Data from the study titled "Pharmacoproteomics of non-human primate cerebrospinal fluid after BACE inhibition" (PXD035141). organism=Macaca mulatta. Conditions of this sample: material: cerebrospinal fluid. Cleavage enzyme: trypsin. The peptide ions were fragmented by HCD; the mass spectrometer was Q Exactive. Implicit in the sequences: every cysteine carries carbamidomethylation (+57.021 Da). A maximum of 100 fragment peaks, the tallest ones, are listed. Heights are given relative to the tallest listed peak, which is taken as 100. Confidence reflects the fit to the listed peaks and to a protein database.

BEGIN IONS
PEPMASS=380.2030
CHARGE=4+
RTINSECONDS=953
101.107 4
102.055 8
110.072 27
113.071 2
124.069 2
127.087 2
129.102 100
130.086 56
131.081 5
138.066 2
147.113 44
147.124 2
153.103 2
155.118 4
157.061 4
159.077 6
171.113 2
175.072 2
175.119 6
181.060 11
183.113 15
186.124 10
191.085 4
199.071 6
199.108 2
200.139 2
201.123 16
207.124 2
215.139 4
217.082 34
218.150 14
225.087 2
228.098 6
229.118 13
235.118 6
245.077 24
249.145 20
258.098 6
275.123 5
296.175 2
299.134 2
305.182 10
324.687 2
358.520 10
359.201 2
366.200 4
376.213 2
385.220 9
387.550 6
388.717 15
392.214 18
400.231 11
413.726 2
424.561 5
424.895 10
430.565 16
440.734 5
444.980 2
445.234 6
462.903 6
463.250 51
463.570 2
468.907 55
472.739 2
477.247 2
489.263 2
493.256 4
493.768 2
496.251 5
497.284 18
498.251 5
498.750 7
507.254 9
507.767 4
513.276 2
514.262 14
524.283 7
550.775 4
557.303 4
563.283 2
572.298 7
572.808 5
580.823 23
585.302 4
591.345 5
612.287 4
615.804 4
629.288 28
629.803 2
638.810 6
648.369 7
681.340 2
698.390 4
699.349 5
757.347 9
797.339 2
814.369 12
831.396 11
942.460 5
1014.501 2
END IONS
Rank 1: LDELRDQGKASSAK
Assignment confidence: near certain, 99%
Taxon: Macaca mulatta; Measured neutral mass: 1516.783 Da; Order not fixed by the main ion series: R5-D6
Fragment matches: 101.11 immonium K | 102.06 immonium E | 129.10 y1-H2O | 130.09 y1-NH3 | 147.11 y1 | 200.14 y2-H2O | 201.12 a2 | 218.15 y2 | 229.12 b2 | 296.18 y6²⁺ | 305.18 y3 | 324.69 y7²⁺ | 385.22 int LRD | 387.55 y11³⁺ | 388.72 y8²⁺ | 392.21 y4 | 430.57 y12³⁺ | 463.25 y5 | 468.91 y13³⁺ | 513.28 int LRDQ | 514.26 int DELR | 524.28 y10²⁺ | 580.82 y11²⁺ | 591.35 y6 | 648.37 y7